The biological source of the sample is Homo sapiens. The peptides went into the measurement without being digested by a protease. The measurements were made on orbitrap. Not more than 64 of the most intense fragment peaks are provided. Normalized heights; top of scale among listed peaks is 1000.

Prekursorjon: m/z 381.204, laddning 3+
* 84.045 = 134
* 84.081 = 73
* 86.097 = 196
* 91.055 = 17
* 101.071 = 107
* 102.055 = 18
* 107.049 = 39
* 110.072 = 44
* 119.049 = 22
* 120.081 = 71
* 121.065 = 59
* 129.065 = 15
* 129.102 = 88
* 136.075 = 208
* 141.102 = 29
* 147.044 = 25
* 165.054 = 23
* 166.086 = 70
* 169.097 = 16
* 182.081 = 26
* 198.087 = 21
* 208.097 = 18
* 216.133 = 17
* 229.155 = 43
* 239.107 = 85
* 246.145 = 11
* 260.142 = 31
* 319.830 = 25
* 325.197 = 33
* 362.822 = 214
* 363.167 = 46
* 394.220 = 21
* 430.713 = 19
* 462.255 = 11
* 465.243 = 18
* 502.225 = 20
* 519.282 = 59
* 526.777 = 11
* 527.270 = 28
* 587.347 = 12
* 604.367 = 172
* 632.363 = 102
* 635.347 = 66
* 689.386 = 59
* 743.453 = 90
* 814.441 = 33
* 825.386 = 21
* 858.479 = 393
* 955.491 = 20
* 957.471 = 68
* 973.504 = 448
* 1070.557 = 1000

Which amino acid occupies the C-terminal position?
Leucine or isoleucine (L/I).

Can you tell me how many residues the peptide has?
The peptide has 10 residues.

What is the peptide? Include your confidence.
APDDRTRTPL
Conf.: 99%

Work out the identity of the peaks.
ion	m/z
y2	229.16
y5	587.35
y6	743.45
y7	858.48
y8	973.50
y9	1070.56
b2	169.10
y8-H2O	955.49
y9-H2O++	526.78
y9-NH3++	527.27
a2	141.10
imm. L/I	86.10

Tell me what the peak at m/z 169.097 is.
Ion b2 is the peak at m/z 169.097: the first 2 residues (AP), charge 1+.

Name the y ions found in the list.
y2, y5, y6, y7, y8 and y9.

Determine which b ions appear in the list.
b2.